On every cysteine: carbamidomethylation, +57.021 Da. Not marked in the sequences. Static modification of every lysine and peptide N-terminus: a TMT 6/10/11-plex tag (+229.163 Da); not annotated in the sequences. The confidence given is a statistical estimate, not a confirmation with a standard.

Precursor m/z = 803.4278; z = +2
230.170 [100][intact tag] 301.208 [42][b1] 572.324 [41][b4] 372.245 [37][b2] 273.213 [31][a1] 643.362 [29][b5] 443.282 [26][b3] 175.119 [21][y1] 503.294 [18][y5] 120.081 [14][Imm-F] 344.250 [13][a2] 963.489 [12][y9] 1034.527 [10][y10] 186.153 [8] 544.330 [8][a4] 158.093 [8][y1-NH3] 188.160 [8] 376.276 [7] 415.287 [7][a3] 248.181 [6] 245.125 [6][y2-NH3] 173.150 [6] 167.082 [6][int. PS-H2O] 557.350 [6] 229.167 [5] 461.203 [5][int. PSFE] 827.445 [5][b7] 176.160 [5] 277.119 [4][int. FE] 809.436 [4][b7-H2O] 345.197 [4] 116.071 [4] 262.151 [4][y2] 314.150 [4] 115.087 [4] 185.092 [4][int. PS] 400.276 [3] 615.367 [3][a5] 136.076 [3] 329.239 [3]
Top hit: AAAEAPSFEAGLSR
Match probability: 0.99
Alternative assignments: -
PTMs: only the fixed ones; Formula: C67[13C]4H113N18[15N]O23; Error: +3.1 ppm; Explained intensity: 86%; Bond coverage: 9 of 13; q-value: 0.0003; Protein match: Putative 3-hydroxyacyl-CoA dehydrogenase (EMIHUDRAFT_440242, R1FG06); Location: 242-255; Neutral mass: 1604.841 Da; Residues whose order the peaks leave open: P6-S7, F8-E9, A10-L12

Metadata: Sample: Emiliania huxleyi. Cleavage enzyme: trypsin. The instrument in this experiment was Q Exactive HF; ions were fragmented by HCD.